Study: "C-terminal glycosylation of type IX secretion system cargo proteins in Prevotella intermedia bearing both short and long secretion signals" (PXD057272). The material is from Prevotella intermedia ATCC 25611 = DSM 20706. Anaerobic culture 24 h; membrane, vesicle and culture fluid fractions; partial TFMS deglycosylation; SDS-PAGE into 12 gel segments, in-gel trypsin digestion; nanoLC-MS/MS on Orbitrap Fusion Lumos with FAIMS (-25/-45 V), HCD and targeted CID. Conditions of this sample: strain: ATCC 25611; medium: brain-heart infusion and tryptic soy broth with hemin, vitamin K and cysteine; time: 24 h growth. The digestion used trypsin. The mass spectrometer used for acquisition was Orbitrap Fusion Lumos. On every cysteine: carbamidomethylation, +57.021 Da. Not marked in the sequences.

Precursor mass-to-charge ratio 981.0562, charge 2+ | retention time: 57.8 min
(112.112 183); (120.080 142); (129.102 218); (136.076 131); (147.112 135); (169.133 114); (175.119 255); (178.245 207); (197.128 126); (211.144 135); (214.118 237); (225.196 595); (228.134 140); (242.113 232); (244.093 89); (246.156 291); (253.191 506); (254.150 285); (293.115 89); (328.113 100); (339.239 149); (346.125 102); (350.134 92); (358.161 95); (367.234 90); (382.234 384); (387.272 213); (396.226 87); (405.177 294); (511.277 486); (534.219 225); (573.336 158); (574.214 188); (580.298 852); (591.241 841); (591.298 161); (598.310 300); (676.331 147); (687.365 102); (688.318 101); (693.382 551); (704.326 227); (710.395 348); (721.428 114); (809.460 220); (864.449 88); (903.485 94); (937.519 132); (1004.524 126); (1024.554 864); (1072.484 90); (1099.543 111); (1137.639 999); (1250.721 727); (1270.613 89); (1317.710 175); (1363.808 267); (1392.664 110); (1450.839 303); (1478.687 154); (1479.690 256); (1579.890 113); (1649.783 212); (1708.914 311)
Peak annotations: 175.119 = y1, 387.272 = y3, 573.336 = y5, 710.395 = y6, 809.460 = y7, 937.519 = y8, 1024.554 = y9, 1137.639 = y10, 1250.721 = y11, 1363.808 = y12, 1450.839 = y13, 1579.890 = y14, 1708.914 = y15, 253.191 = b2, 382.234 = b3, 511.277 = b4, 598.310 = b5, 580.298 = b5-H2O, 693.382 = b6-H2O, 112.112 = a1, 225.196 = a2, 228.134 = internal-QV, 328.113 = internal-EES-H2O, 346.125 = internal-EES
Sequence: [+26.0157]-ILEESLIISQVHADLVR
Assignment confidence: 90%
Other possibilities: none found
Modifications: an acetaldehyde adduct on the N-terminus
Calculated monoisotopic mass: 1960.0993 Da
Matched intensity: 57%
Measured neutral mass: 1960.098 Da